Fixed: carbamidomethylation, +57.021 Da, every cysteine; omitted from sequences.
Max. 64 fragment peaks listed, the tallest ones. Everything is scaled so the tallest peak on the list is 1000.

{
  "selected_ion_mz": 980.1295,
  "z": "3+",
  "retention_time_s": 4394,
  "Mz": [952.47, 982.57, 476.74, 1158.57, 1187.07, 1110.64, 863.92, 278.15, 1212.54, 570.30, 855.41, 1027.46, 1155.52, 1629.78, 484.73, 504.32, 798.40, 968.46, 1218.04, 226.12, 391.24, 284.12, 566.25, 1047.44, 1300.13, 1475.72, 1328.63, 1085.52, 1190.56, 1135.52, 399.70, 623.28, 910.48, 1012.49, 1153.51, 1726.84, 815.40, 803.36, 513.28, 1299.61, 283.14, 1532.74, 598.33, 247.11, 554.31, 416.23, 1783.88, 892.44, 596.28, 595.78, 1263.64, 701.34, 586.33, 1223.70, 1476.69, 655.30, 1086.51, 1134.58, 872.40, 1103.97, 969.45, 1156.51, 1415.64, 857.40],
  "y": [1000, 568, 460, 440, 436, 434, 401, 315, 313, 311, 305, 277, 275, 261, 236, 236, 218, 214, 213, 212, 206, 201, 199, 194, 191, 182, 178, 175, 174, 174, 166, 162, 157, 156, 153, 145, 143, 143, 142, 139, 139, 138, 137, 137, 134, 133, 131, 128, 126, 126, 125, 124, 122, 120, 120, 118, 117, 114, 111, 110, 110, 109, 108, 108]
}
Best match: GPEGPQGPP(ox)GHQGPPGPDECEILDIIMK, probability 0.70
Labelled peaks: 226.12 (int(PQ)), 278.15 (y_2), 283.14 (int(GPQ)), 284.12 (b_3), 391.24 (y_3), 504.32 (y_4), 566.25 (b_6), 623.28 (b_7), 655.30 (b_14^2), 815.40 (y_14^2), 855.41 (y_15-NH3^2), 863.92 (y_15^2), 872.40 (b_10-H2O), 892.44 (y_16^2), 1027.46 (b_11), 1047.44 (b_21^2), 1103.97 (b_22^2), 1134.58 (y_9), 1155.52 (b_12), 1158.57 (y_21^2), 1187.07 (y_22^2), 1212.54 (b_13), 1218.04 (b_24^2), 1263.64 (y_10), 1299.61 (y_24^2), 1475.72 (y_12), 1532.74 (y_13), 1629.78 (y_14), 1726.84 (y_15), 1783.88 (y_16)

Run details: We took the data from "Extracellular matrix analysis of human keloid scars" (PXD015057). The sample material stems from Homo sapiens. Experimental condition: material: dermis (de-epithelialized skin); extract: 4 M guanidine hydrochloride (integral ECM fraction). The sample was digested using trypsin. MS instrument: Q Exactive.